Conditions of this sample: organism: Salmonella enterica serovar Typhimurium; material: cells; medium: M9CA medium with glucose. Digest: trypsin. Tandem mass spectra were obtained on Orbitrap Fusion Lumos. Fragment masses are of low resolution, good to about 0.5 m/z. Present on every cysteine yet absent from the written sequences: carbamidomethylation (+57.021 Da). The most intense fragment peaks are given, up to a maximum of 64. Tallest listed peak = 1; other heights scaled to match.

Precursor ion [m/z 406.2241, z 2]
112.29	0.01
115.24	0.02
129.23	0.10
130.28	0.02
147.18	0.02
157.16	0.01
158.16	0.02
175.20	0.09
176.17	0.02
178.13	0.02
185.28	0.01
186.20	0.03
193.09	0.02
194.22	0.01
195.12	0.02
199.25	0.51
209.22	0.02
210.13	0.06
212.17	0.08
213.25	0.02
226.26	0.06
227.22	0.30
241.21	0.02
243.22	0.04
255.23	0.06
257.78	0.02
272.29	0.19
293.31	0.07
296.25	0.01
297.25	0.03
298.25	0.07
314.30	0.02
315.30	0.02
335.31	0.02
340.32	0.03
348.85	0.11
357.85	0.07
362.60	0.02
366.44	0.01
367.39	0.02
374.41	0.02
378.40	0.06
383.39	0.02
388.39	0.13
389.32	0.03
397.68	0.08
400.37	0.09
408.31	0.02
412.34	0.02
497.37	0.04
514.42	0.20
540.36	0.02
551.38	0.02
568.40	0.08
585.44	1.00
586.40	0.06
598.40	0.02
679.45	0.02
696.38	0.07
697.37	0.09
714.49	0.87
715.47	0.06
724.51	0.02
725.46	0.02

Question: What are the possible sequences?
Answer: PEANKPR
How sure: almost certain
Next best: none in contention

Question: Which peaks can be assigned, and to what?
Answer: 158.16 [y1-NH3+], 175.20 [y1+], 199.25 [a2+], 227.22 [b2+], 255.23 [y2-NH3+], 272.29 [y2+], 293.31 [y5++], 298.25 [b3+], 348.85 [y6-H2O++], 357.85 [y6++], 383.39 [y3-NH3+], 400.37 [y3+], 497.37 [y4-NH3+], 514.42 [y4+], 568.40 [y5-NH3+], 585.44 [y5+], 586.40 [y5+ M+1], 696.38 [y6-H2O+], 697.37 [y6-NH3+], 714.49 [y6+], 715.47 [y6+ M+1]